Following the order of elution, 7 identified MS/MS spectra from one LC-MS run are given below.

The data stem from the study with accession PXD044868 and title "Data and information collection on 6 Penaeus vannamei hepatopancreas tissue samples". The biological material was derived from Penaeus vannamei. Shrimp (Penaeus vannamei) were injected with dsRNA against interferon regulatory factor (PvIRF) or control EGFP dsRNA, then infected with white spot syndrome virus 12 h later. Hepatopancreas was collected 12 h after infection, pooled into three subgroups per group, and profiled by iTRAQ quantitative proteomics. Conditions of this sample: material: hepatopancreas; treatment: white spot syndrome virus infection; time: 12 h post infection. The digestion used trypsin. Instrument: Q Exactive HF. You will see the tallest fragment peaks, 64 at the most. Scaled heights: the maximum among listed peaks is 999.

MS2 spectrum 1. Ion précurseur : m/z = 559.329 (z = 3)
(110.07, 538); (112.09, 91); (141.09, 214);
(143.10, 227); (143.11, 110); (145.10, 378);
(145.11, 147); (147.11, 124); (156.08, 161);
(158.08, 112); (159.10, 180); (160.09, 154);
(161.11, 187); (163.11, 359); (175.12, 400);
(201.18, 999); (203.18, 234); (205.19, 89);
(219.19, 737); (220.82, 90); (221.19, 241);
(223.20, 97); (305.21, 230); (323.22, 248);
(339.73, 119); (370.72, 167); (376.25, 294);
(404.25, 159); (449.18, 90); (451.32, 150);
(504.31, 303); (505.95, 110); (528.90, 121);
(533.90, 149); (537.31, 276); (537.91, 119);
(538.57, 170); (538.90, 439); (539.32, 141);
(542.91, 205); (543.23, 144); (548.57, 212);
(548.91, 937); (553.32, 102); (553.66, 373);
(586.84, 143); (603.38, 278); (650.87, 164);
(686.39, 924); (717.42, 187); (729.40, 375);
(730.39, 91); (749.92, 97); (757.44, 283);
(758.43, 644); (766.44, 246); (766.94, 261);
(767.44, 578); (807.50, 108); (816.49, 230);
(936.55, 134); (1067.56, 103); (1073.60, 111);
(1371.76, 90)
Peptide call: [+304.2054]-AQVHEEAK[+304.2054]R, 0.99
Peak assignments: 110.07 -> immonium H | 112.09 -> immonium R-NH3 | 175.12 -> y1 | 305.21 -> whole tag | 339.73 -> y3^2+ | 370.72 -> b4^2+ | 376.25 -> b1 | 504.31 -> b2 | 537.31 -> y6^2+ | 553.32 -> precursor-H2O^3+ | 553.66 -> precursor-NH3^3+ | 586.84 -> y7^2+ | 603.38 -> b3 | 650.87 -> y8^2+ | 807.50 -> y4 | 936.55 -> y5 | 1073.60 -> y6

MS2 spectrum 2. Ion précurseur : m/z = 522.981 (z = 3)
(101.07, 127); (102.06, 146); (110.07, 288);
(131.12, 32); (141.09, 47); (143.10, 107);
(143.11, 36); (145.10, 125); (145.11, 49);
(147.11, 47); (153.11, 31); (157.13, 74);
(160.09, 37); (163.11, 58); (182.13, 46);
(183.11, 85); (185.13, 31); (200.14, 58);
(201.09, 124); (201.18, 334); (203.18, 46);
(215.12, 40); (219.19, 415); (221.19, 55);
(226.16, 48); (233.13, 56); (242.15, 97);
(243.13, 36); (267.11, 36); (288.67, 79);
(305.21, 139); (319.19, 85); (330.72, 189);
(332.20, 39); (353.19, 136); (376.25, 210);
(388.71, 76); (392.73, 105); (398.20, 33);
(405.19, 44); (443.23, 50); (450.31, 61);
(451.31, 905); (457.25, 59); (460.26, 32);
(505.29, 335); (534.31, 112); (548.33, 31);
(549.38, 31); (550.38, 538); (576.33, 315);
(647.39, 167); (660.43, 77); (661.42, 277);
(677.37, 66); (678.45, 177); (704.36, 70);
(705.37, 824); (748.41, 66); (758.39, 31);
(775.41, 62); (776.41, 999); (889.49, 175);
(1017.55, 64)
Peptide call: [+304.2054]-AEAEAIQVK[+304.2054], 0.99
Peak assignments: 101.07 -> immonium Q | 102.06 -> immonium E | 157.13 -> internal AI-CO | 185.13 -> internal AI | 201.09 -> internal EA | 226.16 -> y1^2+ | 242.15 -> internal IQ | 305.21 -> whole tag | 376.25 -> b1 | 451.31 -> y1 | 505.29 -> b2 | 548.33 -> a3 | 550.38 -> y2 | 576.33 -> b3 | 660.43 -> y3-H2O | 661.42 -> y3-NH3 | 678.45 -> y3 | 705.37 -> b4 | 748.41 -> a5 | 758.39 -> b5-H2O | 776.41 -> b5 | 889.49 -> b6 | 1017.55 -> b7

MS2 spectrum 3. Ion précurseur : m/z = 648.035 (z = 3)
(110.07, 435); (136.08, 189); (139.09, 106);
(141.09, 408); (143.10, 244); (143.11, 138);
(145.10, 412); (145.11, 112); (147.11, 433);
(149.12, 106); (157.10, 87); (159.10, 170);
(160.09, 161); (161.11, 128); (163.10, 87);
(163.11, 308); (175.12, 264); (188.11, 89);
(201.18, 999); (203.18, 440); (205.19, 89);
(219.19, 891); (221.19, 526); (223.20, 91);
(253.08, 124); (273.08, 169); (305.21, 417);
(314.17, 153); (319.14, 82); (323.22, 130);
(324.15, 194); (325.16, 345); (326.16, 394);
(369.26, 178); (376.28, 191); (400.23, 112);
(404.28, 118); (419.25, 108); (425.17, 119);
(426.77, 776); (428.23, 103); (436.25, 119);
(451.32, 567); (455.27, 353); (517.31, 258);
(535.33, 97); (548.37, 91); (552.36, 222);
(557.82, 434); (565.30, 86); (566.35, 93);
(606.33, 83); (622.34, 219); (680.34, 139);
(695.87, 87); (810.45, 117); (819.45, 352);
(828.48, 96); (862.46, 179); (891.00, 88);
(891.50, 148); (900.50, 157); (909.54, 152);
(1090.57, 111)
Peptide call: [+304.2054]-K[+304.2054]DFDEFTK[+304.2054], 0.99
Peak assignments: 369.26 -> b1^2+ | 426.77 -> b2^2+ | 451.32 -> y1 | 552.36 -> y2 | 557.82 -> b4^2+ | 622.34 -> b5^2+ | 695.87 -> b6^2+ | 828.48 -> y4 | 1090.57 -> y6

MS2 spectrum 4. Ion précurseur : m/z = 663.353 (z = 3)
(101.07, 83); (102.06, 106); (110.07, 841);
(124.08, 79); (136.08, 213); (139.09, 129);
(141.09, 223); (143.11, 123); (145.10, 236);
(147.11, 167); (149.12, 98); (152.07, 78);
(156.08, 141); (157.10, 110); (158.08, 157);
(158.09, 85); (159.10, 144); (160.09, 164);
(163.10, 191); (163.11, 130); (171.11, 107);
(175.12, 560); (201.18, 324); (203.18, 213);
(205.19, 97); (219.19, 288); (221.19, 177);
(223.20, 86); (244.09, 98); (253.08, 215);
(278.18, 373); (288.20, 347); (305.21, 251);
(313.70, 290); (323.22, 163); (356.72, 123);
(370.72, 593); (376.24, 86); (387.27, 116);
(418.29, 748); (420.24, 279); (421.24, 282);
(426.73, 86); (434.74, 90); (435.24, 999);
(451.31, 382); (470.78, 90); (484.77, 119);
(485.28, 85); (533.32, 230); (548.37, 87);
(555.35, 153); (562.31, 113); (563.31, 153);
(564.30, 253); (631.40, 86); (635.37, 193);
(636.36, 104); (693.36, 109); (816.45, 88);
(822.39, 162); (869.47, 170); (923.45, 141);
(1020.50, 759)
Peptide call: [+304.2054]-IHANEVPTEEFIER, 0.99
Peak assignments: 102.06 -> immonium E | 110.07 -> immonium H | 158.09 -> y1-NH3 | 175.12 -> y1 | 244.09 -> internal NE | 278.18 -> b2^2+ | 313.70 -> b3^2+ | 370.72 -> b4^2+ | 418.29 -> b1 | 426.73 -> b5-NH3^2+ | 435.24 -> b5^2+ | 484.77 -> b6^2+ | 555.35 -> b2 | 693.36 -> y5 | 822.39 -> y6 | 869.47 -> b5 | 923.45 -> y7 | 1020.50 -> y8

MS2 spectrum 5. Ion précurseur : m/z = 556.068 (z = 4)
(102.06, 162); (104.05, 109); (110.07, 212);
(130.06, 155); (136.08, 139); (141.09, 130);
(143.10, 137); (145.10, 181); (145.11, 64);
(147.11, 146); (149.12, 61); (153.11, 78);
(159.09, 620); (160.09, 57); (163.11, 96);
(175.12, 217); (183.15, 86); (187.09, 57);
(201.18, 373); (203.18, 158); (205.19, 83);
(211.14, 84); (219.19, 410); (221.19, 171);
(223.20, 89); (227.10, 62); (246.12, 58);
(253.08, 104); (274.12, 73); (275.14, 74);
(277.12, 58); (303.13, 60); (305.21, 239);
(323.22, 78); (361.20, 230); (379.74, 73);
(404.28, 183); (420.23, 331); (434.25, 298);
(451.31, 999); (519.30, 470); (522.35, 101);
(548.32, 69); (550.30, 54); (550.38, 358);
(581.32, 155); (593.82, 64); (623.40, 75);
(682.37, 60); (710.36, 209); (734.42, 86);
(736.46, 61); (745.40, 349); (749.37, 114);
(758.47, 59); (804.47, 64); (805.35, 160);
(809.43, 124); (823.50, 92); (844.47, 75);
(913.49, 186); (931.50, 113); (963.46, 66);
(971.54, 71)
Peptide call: [+304.2054]-EFEPLK[+304.2054]DMTAK[+304.2054], 0.99
Peak assignments: 102.06 -> immonium E | 104.05 -> immonium M | 305.21 -> whole tag | 434.25 -> b1 | 451.31 -> y1 | 522.35 -> y2 | 581.32 -> b2 | 623.40 -> y3 | 682.37 -> a3 | 710.36 -> b3 | 734.42 -> b7^2+

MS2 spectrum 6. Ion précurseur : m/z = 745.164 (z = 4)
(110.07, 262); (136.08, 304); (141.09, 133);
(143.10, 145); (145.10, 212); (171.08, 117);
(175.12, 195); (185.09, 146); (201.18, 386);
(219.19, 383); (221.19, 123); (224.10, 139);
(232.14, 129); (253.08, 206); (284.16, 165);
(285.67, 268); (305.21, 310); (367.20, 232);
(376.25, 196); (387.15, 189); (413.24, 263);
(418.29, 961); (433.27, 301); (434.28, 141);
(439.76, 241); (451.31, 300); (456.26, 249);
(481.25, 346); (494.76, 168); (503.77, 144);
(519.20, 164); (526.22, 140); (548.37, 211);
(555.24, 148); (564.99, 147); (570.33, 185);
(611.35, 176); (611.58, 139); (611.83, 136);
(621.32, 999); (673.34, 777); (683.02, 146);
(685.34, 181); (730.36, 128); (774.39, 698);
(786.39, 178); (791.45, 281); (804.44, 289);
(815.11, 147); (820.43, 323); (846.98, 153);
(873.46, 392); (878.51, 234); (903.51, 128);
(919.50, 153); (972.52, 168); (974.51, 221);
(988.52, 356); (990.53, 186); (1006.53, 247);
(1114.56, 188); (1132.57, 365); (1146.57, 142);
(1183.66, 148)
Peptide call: [+304.2054]-QHYIDLADK[+304.2054]PFYPGLC[+57.0215]K[+304.2054], 0.99
Peak assignments: 110.07 -> immonium H | 136.08 -> immonium Y | 285.67 -> b2^2+ | 367.20 -> b3^2+ | 413.24 -> internal IDLA | 433.27 -> b1 | 439.76 -> y5^2+ | 451.31 -> y1 | 481.25 -> b5^2+ | 564.99 -> b9^3+ | 570.33 -> b2 | 611.35 -> y2 | 846.98 -> b9^2+ | 878.51 -> y5

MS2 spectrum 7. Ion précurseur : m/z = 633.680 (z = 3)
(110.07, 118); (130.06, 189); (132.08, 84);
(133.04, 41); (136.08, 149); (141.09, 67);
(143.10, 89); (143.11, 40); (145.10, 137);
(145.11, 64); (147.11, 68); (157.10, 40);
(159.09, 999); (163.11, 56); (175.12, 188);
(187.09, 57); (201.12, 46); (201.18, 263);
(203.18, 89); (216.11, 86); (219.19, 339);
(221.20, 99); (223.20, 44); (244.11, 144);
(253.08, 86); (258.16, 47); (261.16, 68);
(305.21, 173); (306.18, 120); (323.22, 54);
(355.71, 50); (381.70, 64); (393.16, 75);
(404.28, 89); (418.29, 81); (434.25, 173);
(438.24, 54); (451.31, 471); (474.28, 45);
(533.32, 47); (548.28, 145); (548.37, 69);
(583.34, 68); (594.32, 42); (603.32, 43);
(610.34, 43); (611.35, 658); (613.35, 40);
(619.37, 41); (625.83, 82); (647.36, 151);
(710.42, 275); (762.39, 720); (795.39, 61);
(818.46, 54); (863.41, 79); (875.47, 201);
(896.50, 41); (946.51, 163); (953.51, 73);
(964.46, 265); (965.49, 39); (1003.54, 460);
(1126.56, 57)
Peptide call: [+304.2054]-ENVDIAGWVC[+57.0215]K[+304.2054], 0.99
Peak assignments: 133.04 -> immonium C(cam) | 159.09 -> immonium W | 216.11 -> internal GW-CO | 244.11 -> internal GW | 305.21 -> whole tag | 306.18 -> y2^2+ | 355.71 -> y3^2+ | 434.25 -> b1 | 451.31 -> y1 | 594.32 -> y2-NH3 | 611.35 -> y2 | 619.37 -> a3 | 647.36 -> b3 | 710.42 -> y3 | 762.39 -> b4 | 875.47 -> b5 | 896.50 -> y4 | 946.51 -> b6 | 953.51 -> y5 | 1003.54 -> b7